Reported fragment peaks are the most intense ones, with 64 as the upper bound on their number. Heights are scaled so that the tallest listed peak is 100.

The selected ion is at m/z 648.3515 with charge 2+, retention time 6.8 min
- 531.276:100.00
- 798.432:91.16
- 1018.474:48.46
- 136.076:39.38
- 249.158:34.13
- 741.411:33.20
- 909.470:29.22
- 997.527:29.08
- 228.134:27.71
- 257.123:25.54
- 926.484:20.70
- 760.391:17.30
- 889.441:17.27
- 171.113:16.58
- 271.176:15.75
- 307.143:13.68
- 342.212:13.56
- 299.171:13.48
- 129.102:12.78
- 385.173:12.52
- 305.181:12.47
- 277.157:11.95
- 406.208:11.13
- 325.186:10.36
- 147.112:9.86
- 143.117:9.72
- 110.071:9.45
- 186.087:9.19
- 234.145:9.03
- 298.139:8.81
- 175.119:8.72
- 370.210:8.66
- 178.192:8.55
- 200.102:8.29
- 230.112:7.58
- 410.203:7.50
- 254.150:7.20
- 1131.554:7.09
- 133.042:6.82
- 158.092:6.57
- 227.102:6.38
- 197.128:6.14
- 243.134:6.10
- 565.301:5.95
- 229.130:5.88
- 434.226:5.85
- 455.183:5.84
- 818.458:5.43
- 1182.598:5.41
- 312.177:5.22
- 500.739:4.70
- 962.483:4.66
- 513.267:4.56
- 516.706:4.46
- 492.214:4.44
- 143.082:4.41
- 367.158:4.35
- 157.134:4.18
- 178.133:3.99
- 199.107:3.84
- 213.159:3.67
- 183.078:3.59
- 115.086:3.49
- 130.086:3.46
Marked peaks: 147.112 -> y1 +K; 234.145 -> y2 +S; 305.181 -> y3 +A; 434.226 -> y4 +E; 531.276 -> y5 +P; 741.411 -> y7 +PL; 798.432 -> y8 +G; 926.484 -> y9 +Q; 997.527 -> y10 +A; 1182.598 -> y13 +GGA; 171.113 -> b2 +LG; 228.134 -> b3 +G; 299.171 -> b4 +A; 370.210 -> b5 +A; 129.102 -> y1-H2O; 130.086 -> y1-NH3; 513.267 -> y5-H2O; 909.470 -> y9-NH3; 143.117 -> a2; 271.176 -> a4; 342.212 -> a5; 115.086 -> internal-AA-CO; 143.082 -> internal-AA; 158.092 -> internal-QG-CO; 186.087 -> internal-QG; 199.107 -> internal-PE-CO; 200.102 -> internal-AQ; 227.102 -> internal-PE; 257.123 -> internal-AQG; 298.139 -> internal-PEA; 385.173 -> internal-PEAS
Putative peptide: LGGAAQGPLPEASK [0.99]
Chemical formula: C56H94N16O19; Calculated monoisotopic mass: 1294.6881 Da; Matched intensity: 62%; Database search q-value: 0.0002; Residues the ladder does not order: P8-L9

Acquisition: Proteins were subjected to digestion with trypsin. Instrument = Orbitrap Fusion Lumos.